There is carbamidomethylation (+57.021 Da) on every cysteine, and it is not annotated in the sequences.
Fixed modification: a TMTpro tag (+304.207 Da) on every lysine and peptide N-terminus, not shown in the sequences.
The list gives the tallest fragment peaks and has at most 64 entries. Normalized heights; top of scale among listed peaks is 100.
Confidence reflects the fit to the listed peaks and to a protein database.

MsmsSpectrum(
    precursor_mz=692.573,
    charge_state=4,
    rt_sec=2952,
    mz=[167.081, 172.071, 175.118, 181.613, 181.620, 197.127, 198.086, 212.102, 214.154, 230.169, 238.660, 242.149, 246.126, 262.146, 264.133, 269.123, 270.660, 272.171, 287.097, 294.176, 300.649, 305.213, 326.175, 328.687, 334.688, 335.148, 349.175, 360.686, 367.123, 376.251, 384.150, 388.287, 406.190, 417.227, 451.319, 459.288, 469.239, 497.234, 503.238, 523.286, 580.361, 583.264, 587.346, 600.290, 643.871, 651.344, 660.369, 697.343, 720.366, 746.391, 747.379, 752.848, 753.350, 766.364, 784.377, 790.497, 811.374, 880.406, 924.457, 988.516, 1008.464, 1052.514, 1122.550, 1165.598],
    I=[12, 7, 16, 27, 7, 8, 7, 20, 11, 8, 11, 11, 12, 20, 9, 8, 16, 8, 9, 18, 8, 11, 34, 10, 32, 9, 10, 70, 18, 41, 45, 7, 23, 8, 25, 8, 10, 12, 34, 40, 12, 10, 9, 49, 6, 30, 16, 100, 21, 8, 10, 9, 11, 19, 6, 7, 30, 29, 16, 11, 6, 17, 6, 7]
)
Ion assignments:
172.071,internal-NG
175.118,y1+
212.102,internal-PN
214.154,internal-IQ-CO
242.149,internal-IQ
269.123,internal-PNG
287.097,internal-NGD
300.649,y5++
305.213,tag ion
335.148,y2+
349.175,y6++
376.251,b1+
384.150,internal-PNGD
406.190,y3+
459.288,b2-CH4SO+
497.234,internal-PNGDL
503.238,y4+
523.286,b2+
583.264,y5-NH3+
587.346,b3-CH4SO+
600.290,y5+
651.344,b3+
697.343,y6+
747.379,b4-CH4SO+
752.848,y14-H3PO4++
753.350,y14-H3PO4++ M+1
766.364,y7-H3PO4+
811.374,b4+
880.406,y8-H3PO4+
924.457,b5+
988.516,b6-CH4SO+
1008.464,y9-H3PO4+
1052.514,b6+
1165.598,b7+
Best hit: AM[+15.9949]QCIQIPNGDLQNS[+79.9663]PPPACR
Confidence: confident
Runners-up: none
Mods: oxidation on M2 and phosphorylation on S15; Formula: C105[13C]7H185N32[15N]2O39PS3; Calculated monoisotopic mass: 2766.2613 Da; Cleavages seen: 13 of 20; Protein: StAR-related lipid transfer protein 13 (STARD13, Q9Y3M8); Precursor neutral mass: 2766.263 Da; Order not fixed by the main ion series: P8-S15

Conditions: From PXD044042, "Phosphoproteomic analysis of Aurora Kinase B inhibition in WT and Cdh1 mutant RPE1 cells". Source species: Homo sapiens. Recorded for this sample: strain: RPE1; material: cells; tmt mix: wild type and Cdh1 mutant, barasertib and untreated. Digestion of the proteins employed trypsin. Precursors were fragmented using HCD; instrument: Orbitrap Eclipse.